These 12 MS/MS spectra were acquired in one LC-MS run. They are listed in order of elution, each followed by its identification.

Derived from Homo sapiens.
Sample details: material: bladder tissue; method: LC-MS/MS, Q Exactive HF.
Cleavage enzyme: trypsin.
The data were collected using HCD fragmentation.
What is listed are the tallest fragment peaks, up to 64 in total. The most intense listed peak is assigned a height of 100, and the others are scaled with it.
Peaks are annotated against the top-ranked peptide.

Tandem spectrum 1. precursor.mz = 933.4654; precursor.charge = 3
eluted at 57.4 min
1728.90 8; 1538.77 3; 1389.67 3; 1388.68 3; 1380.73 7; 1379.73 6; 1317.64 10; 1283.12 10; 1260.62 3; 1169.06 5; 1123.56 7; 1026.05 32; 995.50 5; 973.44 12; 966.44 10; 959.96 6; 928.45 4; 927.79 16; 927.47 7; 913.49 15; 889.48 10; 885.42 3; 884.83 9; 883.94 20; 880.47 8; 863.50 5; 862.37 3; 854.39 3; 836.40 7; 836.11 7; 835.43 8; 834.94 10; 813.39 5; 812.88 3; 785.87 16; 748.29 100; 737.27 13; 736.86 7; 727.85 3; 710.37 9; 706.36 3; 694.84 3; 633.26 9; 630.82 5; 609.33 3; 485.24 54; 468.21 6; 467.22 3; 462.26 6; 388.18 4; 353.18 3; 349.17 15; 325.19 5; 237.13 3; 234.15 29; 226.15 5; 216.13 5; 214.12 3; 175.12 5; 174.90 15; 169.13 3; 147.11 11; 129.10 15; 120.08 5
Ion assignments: 147.11 (y1 +K), 234.15 (y2 +S), 349.17 (y3 +D), 462.26 (y4 +I), 609.33 (y5 +F), 710.37 (y6 +T), 880.47 (y8 +GI), 995.50 (y9 +D), 1123.56 (y10 +Q), 1260.62 (y11 +H), 630.82 (y11^2), 1317.64 (y12 +G), 1388.68 (y13 +A), 694.84 (y13^2), 1728.90 (y17), 1026.05 (y20^2 +PKP), 633.26 (b5), 748.29 (b6 +D), 973.44 (b8 +PK), 1538.77 (b15), 959.96 (b18^2 +HQD), 1169.06 (b22^2), 1283.12 (b24^2 +ID), 129.10 (y1-H2O), 216.13 (y2-H2O), 927.47 (prec-H2O^3), 927.79 (prec-NH3^3), 226.15 (internal-PK), 325.19 (internal-PVGA), 120.08 (immonium F), 1389.67 (y13 isotope)
Assignment: TMREDDPKPVGALAGHQDGITFIDSK (prob. 0.99)
Formula: C120H192N34O41S; Bonds covered: 16 of 25; Residues whose order the peaks leave open: T1-D5, P7-K8, V10-L13, G19-I20

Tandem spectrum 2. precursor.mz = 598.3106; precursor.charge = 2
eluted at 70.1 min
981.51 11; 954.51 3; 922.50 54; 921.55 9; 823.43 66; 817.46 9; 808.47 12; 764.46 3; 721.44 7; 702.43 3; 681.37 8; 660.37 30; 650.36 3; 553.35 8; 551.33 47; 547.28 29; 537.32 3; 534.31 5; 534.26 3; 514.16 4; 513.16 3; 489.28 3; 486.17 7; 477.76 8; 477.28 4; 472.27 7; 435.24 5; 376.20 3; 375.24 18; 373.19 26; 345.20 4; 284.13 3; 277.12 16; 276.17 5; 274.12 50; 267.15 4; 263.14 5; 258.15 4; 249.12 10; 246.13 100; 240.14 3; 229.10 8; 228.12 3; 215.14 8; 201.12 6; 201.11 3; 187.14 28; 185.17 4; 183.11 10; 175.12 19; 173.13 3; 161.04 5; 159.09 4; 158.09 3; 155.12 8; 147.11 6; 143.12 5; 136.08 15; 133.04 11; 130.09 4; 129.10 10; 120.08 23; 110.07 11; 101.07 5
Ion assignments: 175.12 (y1 +R), 375.24 (y3 +LS), 547.28 (y5 +GD), 660.37 (y6 +L), 823.43 (y7 +Y), 922.50 (y8 +V), 274.12 (b2 +C[+57.0215]L), 373.19 (b3 +V), 158.09 (y1-NH3), 133.04 (a1), 246.13 (a2), 345.20 (a3), 173.13 (internal-LS-CO), 183.11 (internal-LS-H2O), 201.12 (internal-LS), 263.14 (internal-VY), 136.08 (immonium Y)
Assignment: C[+57.0215]LVYLGDLSR (prob. 0.99)
Formula: C52H86N14O16S; Bonds covered: 6 of 9; Residues whose order the peaks leave open: C1-L2, G6-D7, L8-S9

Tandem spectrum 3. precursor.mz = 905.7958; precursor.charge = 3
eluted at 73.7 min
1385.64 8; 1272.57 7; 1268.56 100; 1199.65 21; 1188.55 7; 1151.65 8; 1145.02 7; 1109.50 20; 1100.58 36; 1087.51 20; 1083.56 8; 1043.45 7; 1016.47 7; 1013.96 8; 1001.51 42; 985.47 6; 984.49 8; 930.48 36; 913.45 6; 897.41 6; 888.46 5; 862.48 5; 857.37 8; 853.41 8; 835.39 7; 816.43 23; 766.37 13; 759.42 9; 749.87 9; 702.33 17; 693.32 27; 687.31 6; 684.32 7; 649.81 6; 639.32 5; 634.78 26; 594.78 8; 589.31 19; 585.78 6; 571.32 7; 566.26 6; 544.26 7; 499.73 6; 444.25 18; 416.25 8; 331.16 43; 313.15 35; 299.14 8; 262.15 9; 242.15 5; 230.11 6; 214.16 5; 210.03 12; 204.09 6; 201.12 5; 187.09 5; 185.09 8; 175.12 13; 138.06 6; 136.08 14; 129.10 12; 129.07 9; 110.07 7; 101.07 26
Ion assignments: 175.12 (y1 +R), 262.15 (y2 +S), 589.31 (y6), 759.42 (y8 +GL), 816.43 (y9 +G), 930.48 (y10 +N), 1001.51 (y11 +A), 1100.58 (y12 +V), 1199.65 (y13 +V), 566.26 (b5), 766.37 (b7 +TV), 853.41 (b8 +S), 1016.47 (b9 +Y), 1087.51 (b10 +A), 544.26 (b10^2), 1188.55 (b11 +T), 594.78 (b11^2), 702.33 (b13^2 +QS), 913.45 (y10-NH3), 984.49 (y11-NH3), 1083.56 (y12-NH3), 835.39 (b8-H2O), 499.73 (b9-H2O^2), 585.78 (b11-H2O^2), 649.81 (b12-H2O^2), 1385.64 (b13-H2O), 693.32 (b13-H2O^2), 749.87 (b14-H2O^2), 201.12 (internal-TV), 230.11 (internal-TQ), 101.07 (immonium Q), 110.07 (immonium H), 136.08 (immonium Y)
Assignment: HEGIETVSYATQSLVVANGGLGNGVSR (prob. 0.99)
Formula: C115H187N35O41; Bonds covered: 16 of 26; Residues whose order the peaks leave open: H1-E5, T6-V7, Q12-S13, G20-L21, G22-V25

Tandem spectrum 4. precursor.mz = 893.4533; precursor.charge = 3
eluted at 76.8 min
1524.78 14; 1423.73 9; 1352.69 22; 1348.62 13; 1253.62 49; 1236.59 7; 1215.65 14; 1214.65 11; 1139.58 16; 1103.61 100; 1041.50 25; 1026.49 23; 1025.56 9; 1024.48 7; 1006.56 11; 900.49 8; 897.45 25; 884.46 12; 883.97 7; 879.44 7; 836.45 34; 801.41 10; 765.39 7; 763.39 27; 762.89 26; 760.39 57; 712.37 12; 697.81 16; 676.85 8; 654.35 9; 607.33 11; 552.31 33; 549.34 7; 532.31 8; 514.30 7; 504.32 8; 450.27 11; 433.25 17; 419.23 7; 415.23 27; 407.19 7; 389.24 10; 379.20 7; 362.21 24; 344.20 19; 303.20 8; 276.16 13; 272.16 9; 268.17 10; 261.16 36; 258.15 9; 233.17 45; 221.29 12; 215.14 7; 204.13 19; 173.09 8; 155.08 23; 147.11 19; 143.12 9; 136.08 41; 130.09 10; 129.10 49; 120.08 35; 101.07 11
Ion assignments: 147.11 (y1 +K), 204.13 (y2 +G), 303.20 (y3 +V), 450.27 (y4 +F), 549.34 (y5 +V), 836.45 (y8 +GTE), 1006.56 (y10 +GI), 1103.61 (y11 +P), 552.31 (y11^2), 1041.50 (b10), 1348.62 (b13 +YSG), 129.10 (y1-H2O), 130.09 (y1-NH3), 433.25 (y4-NH3), 532.31 (y5-NH3), 1214.65 (y12-NH3), 607.33 (y12-H2O^2), 1024.48 (b10-NH3), 268.17 (internal-PGI), 272.16 (internal-IGT), 407.19 (internal-PPPD), 101.07 (immonium Q), 120.08 (immonium F), 136.08 (immonium Y), 1215.65 (y12-NH3 isotope)
Assignment: [+43.0058]-KYGGPPPDSVYSGVQPGIGTEVFVGK (prob. 0.90)
Formula: C122H184N30O38; Bonds covered: 10 of 25; Residues whose order the peaks leave open: K1-V10, Y11-G13, V14-Q15, G17-I18, G19-E21

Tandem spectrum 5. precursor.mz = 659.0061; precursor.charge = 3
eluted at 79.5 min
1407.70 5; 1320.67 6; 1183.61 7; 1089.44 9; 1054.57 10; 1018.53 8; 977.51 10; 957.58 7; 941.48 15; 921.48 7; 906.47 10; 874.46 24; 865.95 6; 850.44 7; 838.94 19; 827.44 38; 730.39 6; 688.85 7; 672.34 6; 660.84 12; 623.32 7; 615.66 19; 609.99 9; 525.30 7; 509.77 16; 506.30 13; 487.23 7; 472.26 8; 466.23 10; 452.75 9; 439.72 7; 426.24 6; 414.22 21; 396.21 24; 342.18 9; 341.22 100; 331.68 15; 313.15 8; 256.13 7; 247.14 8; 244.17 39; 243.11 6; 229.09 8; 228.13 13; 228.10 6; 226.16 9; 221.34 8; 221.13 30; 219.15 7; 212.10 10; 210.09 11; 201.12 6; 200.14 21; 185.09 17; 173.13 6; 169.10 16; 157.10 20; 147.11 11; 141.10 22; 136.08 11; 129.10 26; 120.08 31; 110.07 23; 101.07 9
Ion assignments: 147.11 (y1 +K), 244.17 (y2 +P), 341.22 (y3 +P), 730.39 (y6 +NFQ), 827.44 (y7 +P), 414.22 (y7^2), 941.48 (y8 +N), 1054.57 (y9 +L), 1183.61 (y10 +E), 1320.67 (y11 +H), 660.84 (y11^2), 838.94 (y15^2), 874.46 (y16^2 +A), 615.66 (y17^3 +P), 228.10 (b2 +[+43.0058]-SP), 623.32 (b12^2), 129.10 (y1-H2O), 226.16 (y2-H2O), 865.95 (y16-NH3^2), 210.09 (b2-H2O), 141.10 (internal-PA-CO), 169.10 (internal-PA), 173.13 (internal-SI-CO), 200.14 (internal-LN-CO), 201.12 (internal-SI), 212.10 (internal-NP), 228.13 (internal-LN), 313.15 (internal-PAGS), 426.24 (internal-PAGSI), 487.23 (internal-PNFQ), 525.30 (internal-PAGSIV), 101.07 (immonium Q), 110.07 (immonium H), 120.08 (immonium F)
Assignment: [+43.0058]-SPAGSIVHELNPNFQPPK (prob. 0.99)
Formula: C88H135N25O27; Bonds covered: 12 of 17; Residues whose order the peaks leave open: G4-V7, N13-Q15

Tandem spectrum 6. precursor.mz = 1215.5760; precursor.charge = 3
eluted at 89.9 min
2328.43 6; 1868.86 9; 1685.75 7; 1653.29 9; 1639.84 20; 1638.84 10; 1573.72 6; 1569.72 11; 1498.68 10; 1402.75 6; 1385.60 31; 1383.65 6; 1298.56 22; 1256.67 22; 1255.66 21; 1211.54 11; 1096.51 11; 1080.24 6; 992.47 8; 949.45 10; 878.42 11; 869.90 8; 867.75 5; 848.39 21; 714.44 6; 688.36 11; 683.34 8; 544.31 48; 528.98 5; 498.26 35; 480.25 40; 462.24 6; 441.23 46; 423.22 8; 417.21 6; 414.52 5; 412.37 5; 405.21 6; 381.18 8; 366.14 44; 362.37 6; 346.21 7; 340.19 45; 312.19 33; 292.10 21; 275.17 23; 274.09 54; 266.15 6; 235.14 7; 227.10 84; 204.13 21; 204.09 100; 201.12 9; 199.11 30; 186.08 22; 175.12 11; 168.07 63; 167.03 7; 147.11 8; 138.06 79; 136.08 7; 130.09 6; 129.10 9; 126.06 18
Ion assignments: 147.11 (y1 +K), 204.13 (y2 +G), 275.17 (y3 +A), 346.21 (y4 +A), 544.31 (y6 +PT), 688.36 (y8 +GS), 848.39 (y9 +C[+57.0215]), 949.45 (y10 +T), 1096.51 (y11 +F), 1211.54 (y12 +D), 1298.56 (y13 +S), 1385.60 (y14 +S), 1498.68 (y15 +L), 1569.72 (y16 +A), 1868.86 (y19 +AID), 129.10 (y1-H2O), 130.09 (y1-NH3), 266.15 (internal-PPA), 381.18 (internal-PPAD), 480.25 (internal-PIGPD)
Assignment: [+42.0106]-EGITGPPADSSKPIGPDDAIDALSSDFTC[+57.0215]GSPTAAGK (prob. 0.90)
Formula: C154H242N40O60S; Bonds covered: 15 of 36; Residues whose order the peaks leave open: E1-D18, A19-D21, G30-S31, P32-T33

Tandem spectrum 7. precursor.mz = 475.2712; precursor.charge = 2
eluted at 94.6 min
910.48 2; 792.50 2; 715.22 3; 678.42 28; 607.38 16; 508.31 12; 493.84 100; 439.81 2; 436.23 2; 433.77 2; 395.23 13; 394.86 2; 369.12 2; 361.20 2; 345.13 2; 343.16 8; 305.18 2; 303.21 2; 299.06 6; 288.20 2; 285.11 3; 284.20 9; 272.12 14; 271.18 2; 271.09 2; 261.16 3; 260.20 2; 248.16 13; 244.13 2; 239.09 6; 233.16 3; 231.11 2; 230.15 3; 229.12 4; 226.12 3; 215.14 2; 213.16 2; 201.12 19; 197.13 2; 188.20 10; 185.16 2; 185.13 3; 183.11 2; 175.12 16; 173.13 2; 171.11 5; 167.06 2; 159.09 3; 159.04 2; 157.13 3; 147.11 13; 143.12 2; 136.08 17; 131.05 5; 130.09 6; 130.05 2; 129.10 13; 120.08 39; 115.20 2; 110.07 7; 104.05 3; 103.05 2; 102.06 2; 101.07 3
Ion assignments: 147.11 (y1 +K), 248.16 (y2 +T), 395.23 (y3 +F), 508.31 (y4 +L), 607.38 (y5 +V), 678.42 (y6 +A), 159.04 (b1 +[+43.0058]-D), 272.12 (b2 +I), 343.16 (b3 +A), 129.10 (y1-H2O), 130.09 (y1-NH3), 230.15 (y2-H2O), 131.05 (a1), 244.13 (a2), 284.20 (internal-IAV), 120.08 (immonium F)
Assignment: [+43.0058]-DIAVLFTK (prob. 0.99)
Formula: C44H72N10O13; Bonds covered: 7 of 7; Residues whose order the peaks leave open: none

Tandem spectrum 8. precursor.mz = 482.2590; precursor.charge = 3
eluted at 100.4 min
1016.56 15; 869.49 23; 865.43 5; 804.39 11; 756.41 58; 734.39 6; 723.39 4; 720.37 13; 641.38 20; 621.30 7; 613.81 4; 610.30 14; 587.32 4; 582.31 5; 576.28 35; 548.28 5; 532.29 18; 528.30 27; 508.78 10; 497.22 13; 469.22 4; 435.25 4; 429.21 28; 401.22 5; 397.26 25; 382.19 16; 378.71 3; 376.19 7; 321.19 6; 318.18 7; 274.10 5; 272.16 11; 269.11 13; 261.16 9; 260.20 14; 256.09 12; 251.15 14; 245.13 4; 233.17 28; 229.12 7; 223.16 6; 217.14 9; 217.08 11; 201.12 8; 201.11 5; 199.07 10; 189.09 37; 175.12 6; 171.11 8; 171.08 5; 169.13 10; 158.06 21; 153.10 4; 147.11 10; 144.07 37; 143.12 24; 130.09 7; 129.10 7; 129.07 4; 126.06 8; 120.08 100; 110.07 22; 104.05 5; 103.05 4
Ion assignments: 147.11 (y1 +K), 260.20 (y2 +L), 397.26 (y3 +H), 528.30 (y4 +M), 641.38 (y5 +L), 321.19 (y5^2), 756.41 (y6 +D), 378.71 (y6^2), 869.49 (y7 +L), 435.25 (y7^2), 1016.56 (y8 +F), 508.78 (y8^2), 129.10 (y1-H2O), 130.09 (y1-NH3), 143.12 (internal-GI-CO), 171.11 (internal-GI), 201.12 (internal-LD-CO), 217.14 (internal-LM-CO), 223.16 (internal-HL-CO), 229.12 (internal-LD), 233.17 (internal-IF-CO), 245.13 (internal-LM), 251.15 (internal-HL), 261.16 (internal-IF), 269.11 (internal-MH), 272.16 (internal-TGI), 318.18 (internal-GIF), 376.19 (internal-FLD), 382.19 (internal-LMH), 497.22 (internal-DLMH), 104.05 (immonium M), 110.07 (immonium H), 120.08 (immonium F)
Assignment: [+42.0106]-DTGIFLDLMHLK (prob. 0.90)
Formula: C66H105N15O19S; Bonds covered: 8 of 11; Residues whose order the peaks leave open: D1-I4

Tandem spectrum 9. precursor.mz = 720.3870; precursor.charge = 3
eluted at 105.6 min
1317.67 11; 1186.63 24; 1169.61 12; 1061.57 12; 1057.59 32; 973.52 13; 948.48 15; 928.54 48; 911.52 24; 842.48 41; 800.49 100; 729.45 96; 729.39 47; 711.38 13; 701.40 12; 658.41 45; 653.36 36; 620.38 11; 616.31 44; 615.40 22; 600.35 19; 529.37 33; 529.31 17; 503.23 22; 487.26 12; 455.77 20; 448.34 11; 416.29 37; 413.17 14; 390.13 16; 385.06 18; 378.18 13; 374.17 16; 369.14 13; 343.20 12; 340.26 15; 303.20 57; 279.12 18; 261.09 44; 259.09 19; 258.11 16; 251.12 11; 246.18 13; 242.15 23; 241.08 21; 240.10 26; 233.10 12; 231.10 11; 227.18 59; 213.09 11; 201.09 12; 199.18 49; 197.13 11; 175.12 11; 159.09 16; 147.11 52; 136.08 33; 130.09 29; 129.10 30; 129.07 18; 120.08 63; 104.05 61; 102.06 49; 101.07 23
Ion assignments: 147.11 (y1 +K), 246.18 (y2 +V), 303.20 (y3 +G), 416.29 (y4 +L), 529.37 (y5 +L), 658.41 (y6 +E), 729.45 (y7 +A), 800.49 (y8 +A), 928.54 (y9 +Q), 1057.59 (y10 +E), 1186.63 (y11 +E), 1317.67 (y12 +M), 227.18 (b2 +IL), 340.26 (b3 +L), 729.39 (b7), 842.48 (b8 +I), 973.52 (b9 +M), 129.10 (y1-H2O), 130.09 (y1-NH3), 911.52 (y9-NH3), 455.77 (y9-H2O^2), 1169.61 (y11-NH3), 711.38 (b7-H2O), 199.18 (a2), 701.40 (a7), 129.07 (internal-GA), 201.09 (internal-AE), 231.10 (internal-EE-CO), 233.10 (internal-ME-CO), 240.10 (internal-EQ-H2O), 241.08 (internal-EE-H2O), 242.15 (internal-GAI), 258.11 (internal-EQ), 259.09 (internal-EE), 261.09 (internal-ME), 343.20 (internal-TGAI), 374.17 (internal-IME), 390.13 (internal-MEE), 101.07 (immonium Q), 102.06 (immonium E), 104.05 (immonium M)
Assignment: ILLC[+57.0215]TGAIMEEQAAELLGVK (prob. 0.99)
Formula: C94H163N23O30S2; Bonds covered: 15 of 19; Residues whose order the peaks leave open: C4-A7

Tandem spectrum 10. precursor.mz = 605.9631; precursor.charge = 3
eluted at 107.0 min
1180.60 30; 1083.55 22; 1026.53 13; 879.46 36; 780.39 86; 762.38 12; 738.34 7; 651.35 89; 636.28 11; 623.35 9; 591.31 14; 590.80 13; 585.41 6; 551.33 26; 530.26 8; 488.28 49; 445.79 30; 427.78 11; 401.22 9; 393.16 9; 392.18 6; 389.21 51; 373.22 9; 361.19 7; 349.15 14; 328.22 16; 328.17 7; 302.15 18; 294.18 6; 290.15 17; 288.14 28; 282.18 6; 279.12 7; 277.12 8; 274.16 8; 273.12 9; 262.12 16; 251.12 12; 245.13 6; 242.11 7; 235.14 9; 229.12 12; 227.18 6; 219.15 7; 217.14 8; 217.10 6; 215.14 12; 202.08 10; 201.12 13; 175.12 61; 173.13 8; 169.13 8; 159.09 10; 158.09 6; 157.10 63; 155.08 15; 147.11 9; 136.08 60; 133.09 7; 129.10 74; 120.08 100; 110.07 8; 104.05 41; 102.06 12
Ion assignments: 175.12 (y1 +R), 290.15 (y2 +D), 389.21 (y3 +V), 488.28 (y4 +V), 651.35 (y5 +Y), 780.39 (y6 +E), 879.46 (y7 +V), 1026.53 (y8 +F), 1083.55 (y9 +G), 1180.60 (y10 +P), 590.80 (y10^2), 157.10 (b1 +[+43.0058]-L), 288.14 (b2 +M), 636.28 (b5 +FNS), 158.09 (y1-NH3), 273.12 (y2-NH3), 762.38 (y6-H2O), 129.10 (a1), 155.08 (internal-PG), 201.12 (internal-VE-CO), 202.08 (internal-NS), 229.12 (internal-VE), 242.11 (internal-SPG), 251.12 (internal-MF-CO), 262.12 (internal-FN), 279.12 (internal-MF), 302.15 (internal-PGF), 349.15 (internal-FNS), 392.18 (internal-VEY), 393.16 (internal-MFN), 401.22 (internal-PGFV), 530.26 (internal-PGFVE), 102.06 (immonium E), 104.05 (immonium M), 120.08 (immonium F), 136.08 (immonium Y), 591.31 (y10^2 isotope)
Assignment: [+43.0058]-LMFNSPGFVEYVVDR (prob. 0.99)
Formula: C83H122N20O24S; Bonds covered: 12 of 14; Residues whose order the peaks leave open: F3-S5

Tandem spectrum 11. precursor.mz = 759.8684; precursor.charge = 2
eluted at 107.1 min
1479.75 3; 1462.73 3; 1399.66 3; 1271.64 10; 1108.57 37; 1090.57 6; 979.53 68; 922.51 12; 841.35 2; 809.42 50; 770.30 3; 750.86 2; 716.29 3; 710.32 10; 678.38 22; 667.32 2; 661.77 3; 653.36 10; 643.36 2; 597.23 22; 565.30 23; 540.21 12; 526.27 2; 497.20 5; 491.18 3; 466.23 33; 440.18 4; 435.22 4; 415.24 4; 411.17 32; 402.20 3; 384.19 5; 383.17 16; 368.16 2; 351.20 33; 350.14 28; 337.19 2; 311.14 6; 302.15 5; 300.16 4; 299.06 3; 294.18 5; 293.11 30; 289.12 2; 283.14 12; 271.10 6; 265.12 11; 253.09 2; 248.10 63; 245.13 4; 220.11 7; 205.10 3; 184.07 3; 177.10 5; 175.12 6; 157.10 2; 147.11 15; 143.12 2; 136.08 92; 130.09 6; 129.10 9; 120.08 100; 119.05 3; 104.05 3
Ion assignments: 147.11 (y1 +K), 294.18 (y2 +F), 351.20 (y3 +G), 466.23 (y4 +D), 565.30 (y5 +V), 678.38 (y6 +L), 809.42 (y7 +M), 922.51 (y8 +I), 979.53 (y9 +G), 1108.57 (y10 +E), 1271.64 (y11 +Y), 248.10 (b2 +[+43.0058]-GF), 411.17 (b3 +Y), 540.21 (b4 +E), 597.23 (b5 +G), 710.32 (b6 +I), 841.35 (b7 +M), 129.10 (y1-H2O), 130.09 (y1-NH3), 1090.57 (y10-H2O), 220.11 (a2), 383.17 (a3), 750.86 (prec-H2O^2), 177.10 (internal-GF-CO), 205.10 (internal-GF), 245.13 (internal-IM), 265.12 (internal-YE-CO), 283.14 (internal-FY-CO), 293.11 (internal-YE), 300.16 (internal-EGI), 302.15 (internal-GIM), 311.14 (internal-FY), 350.14 (internal-YEG), 415.24 (internal-GIML), 440.18 (internal-FYE), 497.20 (internal-FYEG), 104.05 (immonium M), 120.08 (immonium F), 136.08 (immonium Y)
Assignment: [+43.0058]-GFYEGIMLVDGFK (prob. 0.99)
Formula: C71H103N15O20S; Bonds covered: 11 of 12; Residues whose order the peaks leave open: G1-F2

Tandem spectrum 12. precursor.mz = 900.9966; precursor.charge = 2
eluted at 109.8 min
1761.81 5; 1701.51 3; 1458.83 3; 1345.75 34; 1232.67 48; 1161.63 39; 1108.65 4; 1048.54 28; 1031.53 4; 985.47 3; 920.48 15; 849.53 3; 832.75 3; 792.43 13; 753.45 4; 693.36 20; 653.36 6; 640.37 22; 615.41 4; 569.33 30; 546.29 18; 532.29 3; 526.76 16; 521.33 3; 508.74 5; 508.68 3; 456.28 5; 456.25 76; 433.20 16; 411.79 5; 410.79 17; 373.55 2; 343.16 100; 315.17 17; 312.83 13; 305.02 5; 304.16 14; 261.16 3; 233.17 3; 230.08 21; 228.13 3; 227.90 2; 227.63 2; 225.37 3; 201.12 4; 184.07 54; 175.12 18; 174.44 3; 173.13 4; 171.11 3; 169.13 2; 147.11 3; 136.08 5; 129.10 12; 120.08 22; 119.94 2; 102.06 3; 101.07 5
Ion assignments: 175.12 (y1 +R), 304.16 (y2 +E), 433.20 (y3 +E), 546.29 (y4 +L), 693.36 (y5 +F), 792.43 (y6 +V), 920.48 (y7 +Q), 1048.54 (y8 +Q), 1161.63 (y9 +L), 1232.67 (y10 +A), 1345.75 (y11 +L), 1458.83 (y12 +L), 230.08 (b2 +[+43.0058]-GE), 343.16 (b3 +L), 456.25 (b4 +L), 569.33 (b5 +L), 640.37 (b6 +A), 753.45 (b7 +L), 1108.65 (b10 +QQV), 1031.53 (y8-NH3), 315.17 (a3), 228.13 (internal-QV), 233.17 (internal-FL-CO), 261.16 (internal-FL), 101.07 (immonium Q), 102.06 (immonium E), 120.08 (immonium F)
Assignment: [+43.0058]-GELLLALQQVFLEER (prob. 0.99)
Formula: C81H133N21O25; Bonds covered: 13 of 14; Residues whose order the peaks leave open: G1-E2